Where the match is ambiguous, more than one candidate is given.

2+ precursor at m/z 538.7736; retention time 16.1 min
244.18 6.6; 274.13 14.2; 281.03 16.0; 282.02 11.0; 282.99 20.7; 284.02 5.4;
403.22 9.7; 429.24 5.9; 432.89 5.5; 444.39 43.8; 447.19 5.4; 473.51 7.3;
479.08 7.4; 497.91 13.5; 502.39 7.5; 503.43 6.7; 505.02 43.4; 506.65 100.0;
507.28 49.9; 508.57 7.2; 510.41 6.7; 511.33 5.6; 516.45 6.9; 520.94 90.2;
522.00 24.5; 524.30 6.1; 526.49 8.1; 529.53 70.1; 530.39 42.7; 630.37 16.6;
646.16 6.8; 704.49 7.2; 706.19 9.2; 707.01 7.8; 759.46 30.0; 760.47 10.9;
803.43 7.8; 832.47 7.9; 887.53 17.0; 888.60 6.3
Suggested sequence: [Acetyl]-M[Oxidation]KEQVEVR
Assignment confidence: 99%
Modifications: acetylation on the N-terminus and oxidation on M1
Calculated mass: 1075.5332 Da
Precursor mass error: -0.5 ppm
Share of listed intensity explained: 32%
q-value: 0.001
Neutral mass: 1075.533 Da
Order not shown by the fragments: V7-R8
Interpreted peaks: y2 at 274.13 | y3 at 403.22 | y4 at 502.39 | y5 at 630.37 | y6 at 759.46 | y7 at 887.53 | y7(2+) at 444.39 | b3 at 447.19 | b6 at 803.43 | b3-18 at 429.24 | parent-18(2+) at 529.53 | y6 13C at 760.47 | y7 13C at 888.60

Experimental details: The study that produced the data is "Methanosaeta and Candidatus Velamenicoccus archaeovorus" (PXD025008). The sample: run type: fraction series; organism: Methanosaeta and Candidatus Velamenicoccus archaeovorus (enrichment culture); material: cells; medium: methanogenic medium with limonene as carbon source; fraction: gel slice 10. Enzyme used for proteolysis: trypsin. MS2 spectra: CID, acquired on LTQ Orbitrap Velos. Fragments were measured at unit resolution, so match them within 0.5 m/z.